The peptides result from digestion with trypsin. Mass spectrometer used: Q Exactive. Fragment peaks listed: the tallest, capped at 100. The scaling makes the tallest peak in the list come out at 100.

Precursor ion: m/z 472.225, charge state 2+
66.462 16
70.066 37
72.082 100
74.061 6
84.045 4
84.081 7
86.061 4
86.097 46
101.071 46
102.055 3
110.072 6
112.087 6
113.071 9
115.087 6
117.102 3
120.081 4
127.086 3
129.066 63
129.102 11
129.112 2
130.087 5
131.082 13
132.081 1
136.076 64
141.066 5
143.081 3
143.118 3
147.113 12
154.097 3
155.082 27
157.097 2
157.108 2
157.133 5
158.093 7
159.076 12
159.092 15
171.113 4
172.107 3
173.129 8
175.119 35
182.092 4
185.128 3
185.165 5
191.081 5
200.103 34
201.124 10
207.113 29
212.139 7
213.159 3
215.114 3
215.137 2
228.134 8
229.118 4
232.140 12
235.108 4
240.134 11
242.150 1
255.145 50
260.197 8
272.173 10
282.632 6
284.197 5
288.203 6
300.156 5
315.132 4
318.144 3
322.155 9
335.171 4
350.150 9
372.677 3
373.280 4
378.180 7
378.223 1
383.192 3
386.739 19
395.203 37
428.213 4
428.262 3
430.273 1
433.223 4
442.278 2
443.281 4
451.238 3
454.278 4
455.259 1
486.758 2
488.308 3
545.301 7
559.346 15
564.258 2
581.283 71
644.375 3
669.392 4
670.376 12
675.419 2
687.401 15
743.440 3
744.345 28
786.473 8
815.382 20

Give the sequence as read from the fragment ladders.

The neutral mass of the precursor (m/z 472.225, 2+) is 942.435 Da.

y ladder, read from the C-terminal end, beginning with water plus a proton (19.018):
y1 175.119: +156.101 = R
y2 232.140: +57.021 = G
y3 395.203: +163.063 = Y
y4 581.283: +186.080 = W
y5 744.345: +163.062 = Y
y6 815.382: +71.037 = A
Intact peptide (MH+) less the final y ion: 128.06 = perhaps Q, or A + G (order unknown)

b ladder from the N-terminus, baseline proton = 1.007:
b ion 129.066: +128.059 = perhaps Q, or A + G (order unknown)
b ion 200.103: +71.037 = A

Reading, N- to C-terminus: (128.059 Da)AYWYGR (unresolved stretches are given as masses).

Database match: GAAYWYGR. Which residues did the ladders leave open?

128.059 = GA (calculated 128.059)
Calculated mass 942.435 Da; observed 942.435 Da.

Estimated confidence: confident, 99%
Ion assignments: 581.28 (y4), 136.08 (immonium Y), 129.07 (b2), 101.07 (a2), 395.20 (y3), 175.12 (y1), 200.10 (b3), 744.35 (y5), 815.38 (y6), 159.09 (immonium W), 232.14 (y2), 378.18 (y3-NH3), 158.09 (y1-NH3), 282.63 (y4-NH3++), 112.09 (immonium R-NH3), 182.09 (b3-H2O), 372.68 (y5++), 215.11 (y2-NH3), 172.11 (a3), 157.11 (y1-H2O), 129.11 (immonium R), 564.26 (y4-NH3)